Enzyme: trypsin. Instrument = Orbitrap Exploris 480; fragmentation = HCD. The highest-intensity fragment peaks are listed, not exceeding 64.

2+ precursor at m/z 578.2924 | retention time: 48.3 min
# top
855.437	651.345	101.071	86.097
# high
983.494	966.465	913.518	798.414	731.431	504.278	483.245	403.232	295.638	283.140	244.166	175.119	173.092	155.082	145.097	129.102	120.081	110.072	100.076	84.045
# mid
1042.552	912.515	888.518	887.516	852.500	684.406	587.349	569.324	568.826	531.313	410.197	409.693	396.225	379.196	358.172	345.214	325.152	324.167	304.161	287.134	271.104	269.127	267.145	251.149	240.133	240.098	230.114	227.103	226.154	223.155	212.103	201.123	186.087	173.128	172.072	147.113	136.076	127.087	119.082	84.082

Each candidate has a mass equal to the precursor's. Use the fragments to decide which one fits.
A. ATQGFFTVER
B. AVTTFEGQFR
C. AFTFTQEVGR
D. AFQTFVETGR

Option A.

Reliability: 0.99
Ions assigned: imm. E-H2O (84.05) | imm. Q (101.07) | imm. F (120.08) | a2 (145.10) | b2-H2O (155.08) | b2 (173.09) | TV-CO internal (173.13) | y1 (175.12) | QG internal (186.09) | TV internal (201.12) | TQ-H2O internal (212.10) | TQ internal (230.11) | b3-H2O (283.14) | y2-NH3 (287.13) | y2 (304.16) | b4 (358.17) | y3 (403.23) | y8-H2O++ (483.25) | y4 (504.28) | y5 (651.35) | y6 (798.41) | y7 (855.44) | y8-NH3 (966.47) | y8 (983.49)